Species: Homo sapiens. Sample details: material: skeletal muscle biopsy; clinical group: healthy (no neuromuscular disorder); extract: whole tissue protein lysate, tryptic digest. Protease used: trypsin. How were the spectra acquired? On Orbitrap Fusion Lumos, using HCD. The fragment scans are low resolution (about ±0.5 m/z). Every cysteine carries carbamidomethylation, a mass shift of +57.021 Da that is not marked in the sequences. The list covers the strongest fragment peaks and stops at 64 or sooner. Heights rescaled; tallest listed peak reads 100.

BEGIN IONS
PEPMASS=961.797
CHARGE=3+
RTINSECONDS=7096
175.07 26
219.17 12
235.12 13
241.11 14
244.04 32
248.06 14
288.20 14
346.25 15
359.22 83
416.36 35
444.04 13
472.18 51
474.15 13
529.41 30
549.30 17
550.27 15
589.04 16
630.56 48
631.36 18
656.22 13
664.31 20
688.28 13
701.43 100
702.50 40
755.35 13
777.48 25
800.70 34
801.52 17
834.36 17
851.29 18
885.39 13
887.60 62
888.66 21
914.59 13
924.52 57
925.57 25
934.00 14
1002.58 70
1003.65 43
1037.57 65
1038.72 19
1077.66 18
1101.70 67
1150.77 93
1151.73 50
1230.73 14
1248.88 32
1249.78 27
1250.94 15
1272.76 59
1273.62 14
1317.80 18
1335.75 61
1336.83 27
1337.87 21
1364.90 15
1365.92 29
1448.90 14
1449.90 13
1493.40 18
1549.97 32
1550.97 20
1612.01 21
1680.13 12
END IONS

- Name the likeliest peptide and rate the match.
  DDQILDEDDNVYISFVDSVATLQIR
Confidence: 99%

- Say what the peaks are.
  * 175.07 = y1
* 288.20 = y2
* 416.36 = y3
* 529.41 = y4
* 630.56 = y5
* 701.43 = y6
* 800.70 = y7
* 887.60 = y8
* 1002.58 = y9
* 1101.70 = y10
* 1248.88 = y11
* 1335.75 = y12
* 1448.90 = y13
* 1612.01 = y14
* 359.22 = b3
* 472.18 = b4
* 1272.76 = b11
* 1230.73 = y11-18
* 631.36 = y5 isotope
* 702.50 = y6 isotope
* 801.52 = y7 isotope
* 888.66 = y8 isotope
* 1003.65 = y9 isotope
* 1249.78 = y11 isotope
* 1273.62 = b11 isotope
* 1336.83 = y12 isotope
* 1449.90 = y13 isotope

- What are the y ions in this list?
  y1, y2, y3, y4, y5, y6, y7, y8, y9, y10, y11, y12, y13 and y14.

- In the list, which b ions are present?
  b3, b4 and b11.

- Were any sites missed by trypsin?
  The peptide contains none.

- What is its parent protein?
  Titin (TTN, Q8WZ42), residues 6011 to 6035.